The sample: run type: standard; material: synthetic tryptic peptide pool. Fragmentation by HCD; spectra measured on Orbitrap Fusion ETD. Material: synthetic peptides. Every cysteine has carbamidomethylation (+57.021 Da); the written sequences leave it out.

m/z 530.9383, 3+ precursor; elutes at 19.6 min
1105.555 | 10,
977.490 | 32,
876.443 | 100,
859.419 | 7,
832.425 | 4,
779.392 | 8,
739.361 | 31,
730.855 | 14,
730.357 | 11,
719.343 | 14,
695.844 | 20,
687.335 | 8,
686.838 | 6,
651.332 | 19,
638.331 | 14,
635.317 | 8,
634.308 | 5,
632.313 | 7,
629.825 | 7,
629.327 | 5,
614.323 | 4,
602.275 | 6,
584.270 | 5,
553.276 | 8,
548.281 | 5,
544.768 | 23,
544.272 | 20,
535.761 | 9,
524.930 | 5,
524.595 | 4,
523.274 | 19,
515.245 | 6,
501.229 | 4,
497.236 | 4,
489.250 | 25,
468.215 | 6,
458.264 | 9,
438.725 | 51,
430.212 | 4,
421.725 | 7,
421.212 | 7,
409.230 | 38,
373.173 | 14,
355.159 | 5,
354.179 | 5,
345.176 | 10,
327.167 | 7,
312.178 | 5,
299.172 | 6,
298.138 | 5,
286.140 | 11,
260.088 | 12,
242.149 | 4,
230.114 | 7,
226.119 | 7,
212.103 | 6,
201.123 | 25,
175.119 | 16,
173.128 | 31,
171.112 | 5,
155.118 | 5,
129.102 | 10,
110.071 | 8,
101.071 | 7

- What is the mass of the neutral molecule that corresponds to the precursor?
  Result 1589.793 Da; calc: (m/z − 1.00728) × 3.

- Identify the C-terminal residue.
  The residue is arginine (R).

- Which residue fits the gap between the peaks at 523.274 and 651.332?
  The gap is 128.058, which matches glutamine (Q), residue mass 128.059.

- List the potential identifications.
  LSDGLQTPQQNPHR, firm

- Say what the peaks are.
  m/z 101.071: imm Q
m/z 110.071: imm H
m/z 171.112: internal GL
m/z 173.128: a2
m/z 175.119: y1
m/z 201.123: b2
m/z 212.103: internal NP
m/z 226.119: internal PQ
m/z 230.114: internal QT
m/z 242.149: internal LQ
m/z 260.088: internal SDG
m/z 286.140: internal DGL
m/z 298.138: b3-H2O
m/z 299.172: internal GLQ
m/z 312.178: y2
m/z 327.167: internal QTP
m/z 345.176: a4
m/z 354.179: internal PQQ
m/z 355.159: b4-H2O
m/z 373.173: b4
m/z 409.230: y3
m/z 430.212: y7-NH3^2+
m/z 438.725: y7^2+
m/z 468.215: internal PQQN
m/z 489.250: y8^2+
m/z 523.274: y4
m/z 524.930: p-H2O^3+
m/z 544.272: y9-H2O^2+
m/z 544.768: y9-NH3^2+
m/z 553.276: y9^2+
m/z 629.327: y11-H2O^2+
m/z 629.825: y11-NH3^2+
m/z 634.308: y5-NH3
m/z 638.331: y11^2+
m/z 651.332: y5
m/z 686.838: y12-H2O^2+
m/z 687.335: y12-NH3^2+
m/z 695.844: y12^2+
m/z 730.357: y13-H2O^2+
m/z 730.855: y13-H2O^2+ isotope
m/z 739.361: y13^2+
m/z 779.392: y6
m/z 859.419: y7-NH3
m/z 876.443: y7
m/z 977.490: y8
m/z 1105.555: y9

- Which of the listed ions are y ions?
  y1, y2, y3, y4, y5, y6, y7, y8, y9, y11, y12 and y13.

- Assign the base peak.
  Ion y7 is the peak at m/z 876.443: the last 7 residues (PQQNPHR), charge 1+.